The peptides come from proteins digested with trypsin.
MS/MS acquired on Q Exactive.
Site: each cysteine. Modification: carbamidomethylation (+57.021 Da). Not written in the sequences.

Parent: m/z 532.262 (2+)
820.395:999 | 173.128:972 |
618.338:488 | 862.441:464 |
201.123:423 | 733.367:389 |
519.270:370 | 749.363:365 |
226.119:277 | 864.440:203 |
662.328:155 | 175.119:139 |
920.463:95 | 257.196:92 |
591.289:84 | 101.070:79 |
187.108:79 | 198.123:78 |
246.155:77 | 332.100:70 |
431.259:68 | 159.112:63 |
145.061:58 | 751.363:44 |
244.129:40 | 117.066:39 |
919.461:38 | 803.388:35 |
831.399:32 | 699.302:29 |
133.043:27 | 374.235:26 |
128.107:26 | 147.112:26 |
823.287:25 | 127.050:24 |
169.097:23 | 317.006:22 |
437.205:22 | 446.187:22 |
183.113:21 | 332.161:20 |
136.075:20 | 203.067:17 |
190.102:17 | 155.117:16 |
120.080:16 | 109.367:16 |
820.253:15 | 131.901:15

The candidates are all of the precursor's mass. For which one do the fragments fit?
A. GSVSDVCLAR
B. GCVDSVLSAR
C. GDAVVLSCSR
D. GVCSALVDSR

A, which is GSVSDVCLAR. Per candidate, the matched b and y ions number 10 for A, 2 for B, 1 for C and 1 for D.

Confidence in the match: 99%
Assignments: a2 at 117.066, b2-H2O at 127.050, Imm-C(cam) at 133.043, b2 at 145.061, internal-SV-CO at 159.112, internal-SV-H2O at 169.097, y1 at 175.119, internal-SV at 187.108, internal-SD at 203.067, b3-H2O at 226.119, b3 at 244.129, y2 at 246.155, b5 at 446.187, y4 at 519.270, y5 at 618.338, y6 at 733.367, y7 at 820.395, y8 at 919.461
Likely interfering peptide: TVLSACGNIK (2+, m/z 531.78): y1 at 147.112, b2 at 201.123, y4 at 431.259, y5 at 591.289, y6 at 662.328, y7 at 749.363, y8 at 862.441